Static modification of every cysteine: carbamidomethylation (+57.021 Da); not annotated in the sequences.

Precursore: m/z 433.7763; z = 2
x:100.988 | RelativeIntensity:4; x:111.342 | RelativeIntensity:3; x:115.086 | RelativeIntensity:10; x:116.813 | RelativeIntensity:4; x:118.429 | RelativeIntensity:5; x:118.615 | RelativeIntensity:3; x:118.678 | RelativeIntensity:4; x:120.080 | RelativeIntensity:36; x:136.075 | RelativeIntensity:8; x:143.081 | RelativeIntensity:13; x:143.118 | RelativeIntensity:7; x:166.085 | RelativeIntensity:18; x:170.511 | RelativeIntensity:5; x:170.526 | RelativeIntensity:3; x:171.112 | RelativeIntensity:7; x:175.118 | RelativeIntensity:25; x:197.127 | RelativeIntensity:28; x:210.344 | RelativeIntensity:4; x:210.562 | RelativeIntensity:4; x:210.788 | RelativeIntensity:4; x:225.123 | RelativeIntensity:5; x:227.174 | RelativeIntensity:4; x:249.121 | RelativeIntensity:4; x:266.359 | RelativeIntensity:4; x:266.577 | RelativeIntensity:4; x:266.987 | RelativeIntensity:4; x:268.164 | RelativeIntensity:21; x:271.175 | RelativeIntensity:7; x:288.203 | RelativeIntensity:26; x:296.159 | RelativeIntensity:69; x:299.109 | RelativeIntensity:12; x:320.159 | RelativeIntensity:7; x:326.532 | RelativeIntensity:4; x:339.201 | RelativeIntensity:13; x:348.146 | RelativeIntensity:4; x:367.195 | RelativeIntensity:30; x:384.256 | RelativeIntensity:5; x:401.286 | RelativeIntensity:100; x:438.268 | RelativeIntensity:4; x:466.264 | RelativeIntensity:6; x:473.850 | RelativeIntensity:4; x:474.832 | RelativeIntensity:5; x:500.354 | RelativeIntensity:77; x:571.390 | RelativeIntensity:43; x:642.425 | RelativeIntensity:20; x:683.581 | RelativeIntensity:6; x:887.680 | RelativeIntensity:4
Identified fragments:
ion	m/z
y1	175.118
y2	288.203
y3	401.286
y4	500.354
y5	571.390
y6	642.425
b2	225.123
b3	296.159
b4	367.195
b5	466.264
y2-NH3	271.175
y3-NH3	384.256
a2	197.127
a3	268.164
a4	339.201
a5	438.268
int AA-CO	115.086
int AA	143.081
int AV-CO	143.118
int AV	171.112
int LL	227.174
Sequences that fit:
1. [-17.0265]-QLAAVLLR 99%
Modifications: cyclisation to pyroglutamate on the N-terminus | Elemental formula: C40H71N11O10 | Bond coverage: 6 of 7 | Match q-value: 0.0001

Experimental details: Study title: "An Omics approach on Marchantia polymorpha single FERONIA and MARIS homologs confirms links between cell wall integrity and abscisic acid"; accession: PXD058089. The biological material was derived from Marchantia polymorpha. Recorded for this sample: run type: fraction series; material: thallus with rhizoids; pooled conditions: Tak-1, Tak-2, Mpfer-1, Mpmri-1; extract: strong cation exchange fractionation; fraction: SCX fraction 5. Digestion: trypsin. Acquisition: HCD on Q Exactive Plus.